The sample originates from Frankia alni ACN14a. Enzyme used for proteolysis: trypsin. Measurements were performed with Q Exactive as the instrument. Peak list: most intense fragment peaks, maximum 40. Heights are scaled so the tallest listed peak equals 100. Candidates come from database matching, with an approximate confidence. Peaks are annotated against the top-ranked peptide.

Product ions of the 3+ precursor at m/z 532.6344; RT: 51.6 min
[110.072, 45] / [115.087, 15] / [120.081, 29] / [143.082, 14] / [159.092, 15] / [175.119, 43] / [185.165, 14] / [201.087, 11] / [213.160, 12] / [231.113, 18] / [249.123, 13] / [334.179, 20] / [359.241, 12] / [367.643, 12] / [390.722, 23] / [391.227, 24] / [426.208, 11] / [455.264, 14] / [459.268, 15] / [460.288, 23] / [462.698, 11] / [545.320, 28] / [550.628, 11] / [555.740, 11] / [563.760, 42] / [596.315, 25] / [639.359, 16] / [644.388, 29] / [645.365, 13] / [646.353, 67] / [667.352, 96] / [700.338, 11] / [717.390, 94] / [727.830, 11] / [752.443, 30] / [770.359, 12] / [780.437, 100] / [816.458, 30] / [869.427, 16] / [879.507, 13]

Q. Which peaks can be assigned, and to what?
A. y1 (175.119) | y3 (359.241) | y4 (460.288) | y6 (646.353) | y7 (717.390) | y8 (816.458) | b4 (426.208) | b6 (596.315) | b7 (667.352) | b7^2 (334.179) | b8 (780.437) | b8^2 (390.722) | b9 (879.507) | a7 (639.359) | a8 (752.443) | int(AA-CO) (115.087) | int(AA) (143.082) | int(LV-CO) (185.165) | int(LV) (213.160)

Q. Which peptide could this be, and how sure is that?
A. RPGDVAALVADATLAR
Estimated confidence: 99%
Close rivals: nothing close

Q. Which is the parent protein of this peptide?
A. UDP-glucose 4-epimerase (galE, Q0RDT8), residues 298 to 313.

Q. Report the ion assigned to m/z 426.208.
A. Identity of m/z 426.208: b4 - the first 4 residues (RPGD), charge 1+.

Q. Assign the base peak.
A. m/z 780.437: b8, the first 8 residues (RPGDVAAL), charge 1+.

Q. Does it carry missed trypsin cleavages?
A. No site was missed.